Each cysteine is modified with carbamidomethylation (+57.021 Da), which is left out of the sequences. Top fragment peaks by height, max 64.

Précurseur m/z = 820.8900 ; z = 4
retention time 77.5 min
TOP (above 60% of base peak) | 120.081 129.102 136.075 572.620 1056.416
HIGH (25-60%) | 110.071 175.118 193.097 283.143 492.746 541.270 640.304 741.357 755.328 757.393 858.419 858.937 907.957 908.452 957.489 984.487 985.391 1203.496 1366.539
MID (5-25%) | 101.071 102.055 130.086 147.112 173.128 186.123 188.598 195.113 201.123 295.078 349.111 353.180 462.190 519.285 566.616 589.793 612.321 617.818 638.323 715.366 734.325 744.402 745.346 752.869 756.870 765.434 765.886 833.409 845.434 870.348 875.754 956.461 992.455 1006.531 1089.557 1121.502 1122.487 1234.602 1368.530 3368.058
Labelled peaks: 101.071 [Q immonium] | 102.055 [E immonium] | 120.081 [F immonium] | 136.075 [Y immonium] | 175.118 [y1] | 195.113 [int(PP)] | 353.180 [int(PPGT)] | 492.746 [b11^2+] | 541.270 [b12^2+] | 572.620 [b19^3+] | 589.793 [b13^2+] | 612.321 [b8] | 638.323 [b14^2+] | 640.304 [y5] | 715.366 [b16^2+] | 741.357 [b9] | 755.328 [y6] | 756.870 [b17-H2O^2+] | 765.886 [b17^2+] | 858.419 [b19^2+] | 870.348 [y7] | 907.957 [b20^2+] | 908.452 [b20^2+ M+1] | 957.489 [b21^2+] | 984.487 [b11] | 985.391 [y8] | 1056.416 [y9] | 1203.496 [y10] | 1366.539 [y11]
Likeliest peptide: GRGGAVGGEKDPPPPGTQGVVYFADDDNTYSR picked at isotope +1
How sure: 90%
Lower-ranked matches: nothing close
Chemical formula: C141H211N41O50
Residues the ladder does not order: G1-G8, K10-D11, P15-G16, Q18-G19, N28-S31

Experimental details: This one is from Homo sapiens. Experimental condition: strain: HUVEC (primary human umbilical vein endothelial cells); material: endothelial cells; treatment: interleukin 1-beta; extract: nuclear protein fraction; method: label-free DDA, Q Exactive. Digest: trypsin. Fragmentation type: HCD.